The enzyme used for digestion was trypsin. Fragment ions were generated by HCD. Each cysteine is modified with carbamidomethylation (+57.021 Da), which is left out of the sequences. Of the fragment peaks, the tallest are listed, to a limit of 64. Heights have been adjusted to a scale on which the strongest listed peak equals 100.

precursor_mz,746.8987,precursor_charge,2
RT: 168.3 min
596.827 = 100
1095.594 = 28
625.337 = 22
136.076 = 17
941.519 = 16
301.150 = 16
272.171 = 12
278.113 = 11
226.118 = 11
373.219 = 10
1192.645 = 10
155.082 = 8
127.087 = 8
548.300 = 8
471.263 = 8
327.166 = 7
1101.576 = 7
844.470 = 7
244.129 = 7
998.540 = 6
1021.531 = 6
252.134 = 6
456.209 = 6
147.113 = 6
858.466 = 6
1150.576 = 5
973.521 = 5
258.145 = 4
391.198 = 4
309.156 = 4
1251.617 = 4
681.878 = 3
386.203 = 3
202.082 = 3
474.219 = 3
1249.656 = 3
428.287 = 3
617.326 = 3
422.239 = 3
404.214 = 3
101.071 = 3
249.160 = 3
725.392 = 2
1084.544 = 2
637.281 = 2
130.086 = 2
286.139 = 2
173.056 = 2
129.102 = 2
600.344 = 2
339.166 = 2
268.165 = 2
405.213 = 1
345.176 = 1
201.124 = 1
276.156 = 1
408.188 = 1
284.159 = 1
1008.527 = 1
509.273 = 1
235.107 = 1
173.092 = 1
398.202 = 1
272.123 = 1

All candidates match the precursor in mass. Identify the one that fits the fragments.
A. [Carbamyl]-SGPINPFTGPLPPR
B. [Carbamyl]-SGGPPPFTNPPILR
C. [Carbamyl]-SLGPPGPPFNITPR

Option C: [Carbamyl]-SLGPPGPPFNITPR. Ion types: b and y; matched: 5 for A, 1 for B and 17 for C.

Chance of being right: 99%
Fragment annotation: 596.827 y11++, 1095.594 y10, 625.337 y12++, 941.519 y8, 301.150 b3, 272.171 y2, 226.118 b2-H2O, 373.219 y3, 1192.645 y11, 155.082 int. GP, 127.087 int. GP-CO, 548.300 y10++, 471.263 y8++, 844.470 y7, 244.129 b2, 998.540 y9, 252.134 int. GPP, 309.156 int. GPPG, 681.878 y13++, 1249.656 y12, 600.344 y5, 268.165 int. LGP, 398.202 b4